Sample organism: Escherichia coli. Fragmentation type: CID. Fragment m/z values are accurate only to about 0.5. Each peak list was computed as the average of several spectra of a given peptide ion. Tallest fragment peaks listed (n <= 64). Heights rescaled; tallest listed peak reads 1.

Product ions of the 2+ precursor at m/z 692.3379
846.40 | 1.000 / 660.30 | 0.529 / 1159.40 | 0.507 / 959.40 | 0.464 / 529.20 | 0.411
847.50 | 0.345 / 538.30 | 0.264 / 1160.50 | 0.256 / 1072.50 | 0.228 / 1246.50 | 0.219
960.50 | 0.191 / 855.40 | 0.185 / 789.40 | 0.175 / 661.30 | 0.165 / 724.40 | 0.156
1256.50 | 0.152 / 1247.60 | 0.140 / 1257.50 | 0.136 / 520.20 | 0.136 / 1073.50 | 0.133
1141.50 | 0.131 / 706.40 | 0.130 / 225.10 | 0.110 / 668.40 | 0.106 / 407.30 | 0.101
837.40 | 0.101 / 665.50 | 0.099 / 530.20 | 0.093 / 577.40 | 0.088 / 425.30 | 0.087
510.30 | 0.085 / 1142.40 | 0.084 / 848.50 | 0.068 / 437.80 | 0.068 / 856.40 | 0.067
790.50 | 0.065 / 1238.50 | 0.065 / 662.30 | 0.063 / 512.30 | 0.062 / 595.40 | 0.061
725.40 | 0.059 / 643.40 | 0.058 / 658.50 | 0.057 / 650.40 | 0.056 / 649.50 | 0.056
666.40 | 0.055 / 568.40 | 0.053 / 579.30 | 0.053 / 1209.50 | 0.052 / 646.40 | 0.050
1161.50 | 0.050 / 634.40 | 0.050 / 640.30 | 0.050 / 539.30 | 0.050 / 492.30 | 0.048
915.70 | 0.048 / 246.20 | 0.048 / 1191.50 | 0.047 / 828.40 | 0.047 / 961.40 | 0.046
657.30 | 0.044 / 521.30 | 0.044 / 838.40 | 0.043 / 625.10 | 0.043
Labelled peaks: {"529.20": "y4", "660.30": "y5 +M", "789.40": "y6 +E", "846.40": "y7 +G", "959.40": "y8 +L", "1072.50": "y9 +L", "1159.40": "y10 +S", "1246.50": "y11 +S", "225.10": "b2 +HS", "425.30": "b4 +SL", "538.30": "b5 +L", "595.40": "b6 +G", "724.40": "b7 +E", "855.40": "b8 +M", "1209.50": "b11 +PQE", "512.30": "y4-NH3", "828.40": "y7-H2O", "1141.50": "y10-H2O", "407.30": "b4-H2O", "520.20": "b5-H2O", "577.40": "b6-H2O", "706.40": "b7-H2O", "837.40": "b8-H2O", "1191.50": "b11-H2O", "510.30": "a5", "530.20": "y4 isotope", "539.30": "b5 isotope", "661.30": "y5 isotope", "725.40": "b7 isotope", "790.50": "y6 isotope", "847.50": "y7 isotope", "856.40": "b8 isotope", "960.50": "y8 isotope", "1073.50": "y9 isotope", "1142.40": "y10-H2O isotope", "1160.50": "y10 isotope", "1247.60": "y11 isotope"}
Interpretation: HSSLLGEMPQER
Certainty: firm
Modifications: none; Formula: C57H94N18O20S; Intensity explained: 80%; Bond coverage: 9 of 11; Protein: Carbonic anhydrase 2 (can, P61517); Location: 130-141